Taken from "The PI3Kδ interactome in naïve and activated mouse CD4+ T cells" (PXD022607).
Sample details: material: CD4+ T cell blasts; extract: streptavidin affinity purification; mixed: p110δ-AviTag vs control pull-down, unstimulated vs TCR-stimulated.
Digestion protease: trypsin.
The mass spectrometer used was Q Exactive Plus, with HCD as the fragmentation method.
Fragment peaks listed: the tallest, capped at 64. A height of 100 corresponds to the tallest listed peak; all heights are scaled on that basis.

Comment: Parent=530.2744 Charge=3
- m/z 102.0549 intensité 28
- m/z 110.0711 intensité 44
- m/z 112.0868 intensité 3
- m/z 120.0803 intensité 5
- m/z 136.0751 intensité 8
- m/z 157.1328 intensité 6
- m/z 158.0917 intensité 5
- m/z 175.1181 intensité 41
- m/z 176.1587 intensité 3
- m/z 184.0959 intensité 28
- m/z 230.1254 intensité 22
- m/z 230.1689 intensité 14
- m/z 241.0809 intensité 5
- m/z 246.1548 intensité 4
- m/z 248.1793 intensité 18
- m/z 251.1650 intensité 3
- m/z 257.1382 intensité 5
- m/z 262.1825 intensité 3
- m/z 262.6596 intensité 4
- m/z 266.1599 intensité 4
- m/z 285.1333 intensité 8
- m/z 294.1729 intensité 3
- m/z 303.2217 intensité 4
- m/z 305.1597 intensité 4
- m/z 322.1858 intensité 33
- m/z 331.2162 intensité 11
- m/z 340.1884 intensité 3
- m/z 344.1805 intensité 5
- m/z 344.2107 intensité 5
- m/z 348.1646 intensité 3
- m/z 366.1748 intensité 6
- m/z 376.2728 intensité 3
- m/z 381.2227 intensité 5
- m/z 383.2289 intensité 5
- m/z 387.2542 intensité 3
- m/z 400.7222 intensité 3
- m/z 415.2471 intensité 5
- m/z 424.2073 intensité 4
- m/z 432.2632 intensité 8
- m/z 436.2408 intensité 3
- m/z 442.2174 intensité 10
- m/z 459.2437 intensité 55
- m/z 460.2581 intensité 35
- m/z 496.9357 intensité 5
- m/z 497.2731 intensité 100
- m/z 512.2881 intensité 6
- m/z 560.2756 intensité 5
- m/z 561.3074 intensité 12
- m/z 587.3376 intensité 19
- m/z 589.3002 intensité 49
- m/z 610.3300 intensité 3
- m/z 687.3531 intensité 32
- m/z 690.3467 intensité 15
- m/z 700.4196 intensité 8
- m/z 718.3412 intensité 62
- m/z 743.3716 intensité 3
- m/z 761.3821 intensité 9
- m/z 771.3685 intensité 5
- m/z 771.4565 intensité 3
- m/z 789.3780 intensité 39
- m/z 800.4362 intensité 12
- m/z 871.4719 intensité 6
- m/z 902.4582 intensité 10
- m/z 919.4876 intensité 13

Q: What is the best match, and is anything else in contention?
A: [+229.1629]-TEEEALK[+100.0160]HFR (fairly confident, 90%)

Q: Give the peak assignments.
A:
175.1181  y1
322.1858  y2
459.2437  y3
230.1254  y3++
687.3531  y4
344.1805  y4++
800.4362  y5
400.7222  y5++
871.4719  y6
436.2408  y6++
331.2162  b1
460.2581  b2
589.3002  b3
718.3412  b4
789.3780  b5
902.4582  b6
158.0917  y1-NH3
305.1597  y2-NH3
442.2174  y3-NH3
771.3685  b5-H2O
303.2217  a1
432.2632  a2
561.3074  a3
690.3467  a4
761.3821  a5
257.1382  internal-HF-CO
285.1333  internal-HF
366.1748  internal-K[+100.0160]H
102.0549  imm. E
110.0711  imm. H
112.0868  imm. R-NH3
120.0803  imm. F
230.1689  intact tag

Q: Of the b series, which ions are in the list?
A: b1, b2, b3, b4, b5 and b6.

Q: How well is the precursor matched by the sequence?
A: The deviation from the calculated m/z of 530.2771 is -5.2 ppm.

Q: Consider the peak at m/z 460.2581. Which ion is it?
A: At m/z 460.2581: b2, corresponding to the first 2 residues (TE), charge 1+.

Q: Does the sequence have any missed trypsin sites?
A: None present.